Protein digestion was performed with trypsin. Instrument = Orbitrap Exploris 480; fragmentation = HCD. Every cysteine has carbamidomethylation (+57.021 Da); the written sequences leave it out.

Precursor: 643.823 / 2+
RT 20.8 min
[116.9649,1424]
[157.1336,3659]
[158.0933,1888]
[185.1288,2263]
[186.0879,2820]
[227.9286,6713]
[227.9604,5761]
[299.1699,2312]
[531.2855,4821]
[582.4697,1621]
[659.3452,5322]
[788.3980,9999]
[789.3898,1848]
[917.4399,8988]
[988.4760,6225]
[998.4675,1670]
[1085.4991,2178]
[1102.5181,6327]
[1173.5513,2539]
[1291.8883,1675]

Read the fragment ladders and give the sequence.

Precursor m/z = 643.823, charge = 2+, neutral mass = 1285.631 Da.

y series, C-terminal end first, starting from the mass of water plus a proton (19.018):
y ion 531.2855: +512.2677 = a gap of unknown composition
y ion 659.3452: +128.0597 = Q
y ion 788.3980: +129.0528 = E
y ion 917.4399: +129.0419 = E
y ion 988.4760: +71.0361 = A
y ion 1102.5181: +114.0421 = N
y ion 1173.5513: +71.0332 = A
From the final y ion to the whole peptide (MH+): 113.09 = L/I

b ladder, read from the N-terminal end, beginning with a proton (1.007):
b2 185.1288: +184.1215 = perhaps A + L/I (order unknown)
b3 299.1699: +114.0411 = N

From these steps alone: LANAEEQ[512.2677]. L stands for leucine or isoleucine, which have the same mass.

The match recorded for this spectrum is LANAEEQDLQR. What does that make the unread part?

512.2677: DLQR, 512.271 by calculation
The peptide's calculated mass is 1285.626 Da.

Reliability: confident
Ion assignments: 531.2855 is y4, 659.3452 is y5, 788.3980 is y6, 917.4399 is y7, 988.4760 is y8, 1102.5181 is y9, 1173.5513 is y10, 185.1288 is b2, 299.1699 is b3, 158.0933 is y1-NH3, 1085.4991 is y9-NH3, 157.1336 is a2, 186.0879 is AN internal